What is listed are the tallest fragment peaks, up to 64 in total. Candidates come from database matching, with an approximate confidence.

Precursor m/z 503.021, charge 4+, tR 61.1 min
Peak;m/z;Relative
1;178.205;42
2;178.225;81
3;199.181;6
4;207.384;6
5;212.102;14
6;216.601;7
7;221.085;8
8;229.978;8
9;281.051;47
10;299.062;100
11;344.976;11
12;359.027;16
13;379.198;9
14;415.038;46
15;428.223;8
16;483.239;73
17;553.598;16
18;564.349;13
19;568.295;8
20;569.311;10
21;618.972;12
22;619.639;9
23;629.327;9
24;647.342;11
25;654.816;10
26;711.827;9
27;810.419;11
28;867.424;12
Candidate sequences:
#1 FKGQILMPNIGYGSNK(+114.04)K (0.45)
#2 FKGQILMPNIGYGSNKK(+114.04) (0.15)
These differ only in where the modification sits.
Assigned peaks (top candidate):
| m/z | ion |
|---|---|
| 867.424 | y7 |
| 647.342 | y5 |
| 810.419 | y6 |
| 629.327 | y5-H2O |

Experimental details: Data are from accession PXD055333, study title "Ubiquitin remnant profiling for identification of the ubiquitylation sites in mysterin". The sample comes from Homo sapiens. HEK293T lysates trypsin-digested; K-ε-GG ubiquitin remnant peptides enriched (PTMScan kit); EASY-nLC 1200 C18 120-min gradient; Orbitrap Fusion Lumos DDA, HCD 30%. Conditions of this sample: strain: HEK293T; material: cells; genotype: mysterin wild type overexpression; extract: K-ε-GG ubiquitin remnant peptide enrichment. The protease here was trypsin. The measurements used Orbitrap Fusion Lumos as the mass spectrometer and HCD for fragmentation.